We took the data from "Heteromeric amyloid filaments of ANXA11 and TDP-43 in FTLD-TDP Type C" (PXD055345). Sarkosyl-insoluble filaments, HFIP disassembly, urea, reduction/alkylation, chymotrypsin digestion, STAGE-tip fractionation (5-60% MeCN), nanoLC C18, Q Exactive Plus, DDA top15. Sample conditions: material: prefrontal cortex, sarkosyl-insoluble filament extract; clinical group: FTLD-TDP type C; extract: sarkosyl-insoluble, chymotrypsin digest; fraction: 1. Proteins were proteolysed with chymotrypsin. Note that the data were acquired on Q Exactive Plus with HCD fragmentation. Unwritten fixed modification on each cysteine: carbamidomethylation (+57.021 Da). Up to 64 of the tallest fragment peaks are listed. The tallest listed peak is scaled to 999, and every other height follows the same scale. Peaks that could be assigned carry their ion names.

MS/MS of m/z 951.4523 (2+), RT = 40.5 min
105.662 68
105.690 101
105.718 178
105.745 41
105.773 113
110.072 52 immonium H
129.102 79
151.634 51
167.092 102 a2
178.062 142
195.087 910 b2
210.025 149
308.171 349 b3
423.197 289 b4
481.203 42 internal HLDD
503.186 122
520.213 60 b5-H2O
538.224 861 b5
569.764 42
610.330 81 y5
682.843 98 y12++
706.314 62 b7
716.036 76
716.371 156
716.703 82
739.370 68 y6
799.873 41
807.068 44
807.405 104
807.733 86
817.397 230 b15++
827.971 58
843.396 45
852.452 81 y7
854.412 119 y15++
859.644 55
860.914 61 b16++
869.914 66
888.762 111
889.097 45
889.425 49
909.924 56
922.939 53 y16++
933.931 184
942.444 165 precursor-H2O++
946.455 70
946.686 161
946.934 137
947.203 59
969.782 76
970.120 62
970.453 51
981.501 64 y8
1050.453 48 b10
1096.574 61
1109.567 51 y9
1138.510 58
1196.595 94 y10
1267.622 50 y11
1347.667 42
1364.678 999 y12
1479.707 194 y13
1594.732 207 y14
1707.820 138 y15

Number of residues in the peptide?
Residue count: 17.

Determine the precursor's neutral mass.
A neutral mass of 1900.890 Da follows from (m/z − 1.00728) × 2.

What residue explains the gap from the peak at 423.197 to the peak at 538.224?
Here the gap is 115.027, a match for aspartate (D) with its residue mass of 115.027.

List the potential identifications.
* GHLDDPASQEIERGKSY - 0.99

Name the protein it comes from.
Aconitate hydratase, mitochondrial (ACO2, Q99798), residues 72 to 88.

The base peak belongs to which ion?
Peak at m/z 1364.678, assigned y12: the last 12 residues (PASQEIERGKSY), charge 1+.